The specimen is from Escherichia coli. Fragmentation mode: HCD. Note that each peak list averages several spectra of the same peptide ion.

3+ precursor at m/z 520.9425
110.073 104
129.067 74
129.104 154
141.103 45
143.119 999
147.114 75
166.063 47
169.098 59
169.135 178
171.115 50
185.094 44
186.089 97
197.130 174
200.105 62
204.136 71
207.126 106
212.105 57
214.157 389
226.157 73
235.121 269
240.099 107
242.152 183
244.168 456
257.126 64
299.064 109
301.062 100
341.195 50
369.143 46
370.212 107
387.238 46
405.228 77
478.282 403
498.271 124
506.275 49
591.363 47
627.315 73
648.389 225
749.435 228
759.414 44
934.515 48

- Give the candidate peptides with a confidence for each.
  (+57.02)-LAQQEGQTGLPHPK - confident, 99%

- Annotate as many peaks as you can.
  147.114 = y1; 244.168 = y2; 478.282 = y4; 591.363 = y5; 648.389 = y6; 749.435 = y7; 934.515 = y9; 171.115 = b1; 242.152 = b2; 370.212 = b3; 498.271 = b4; 627.315 = b5; 129.104 = y1-H2O; 226.157 = y2-H2O; 143.119 = a1; 214.157 = a2; 186.089 = internal GQ; 200.105 = internal AQ; 207.126 = internal PH-CO; 235.121 = internal PH; 257.126 = internal QQ; 405.228 = internal GLPH; 110.073 = imm. H

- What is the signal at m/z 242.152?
  The peak at m/z 242.152 is assigned to b2, which represents the first 2 residues (LA), charge 1+.

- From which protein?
  Bifunctional protein PutA (putA, P09546), residues 591 to 604.

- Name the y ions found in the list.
  y1, y2, y4, y5, y6, y7 and y9.

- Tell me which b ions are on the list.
  b1, b2, b3, b4 and b5.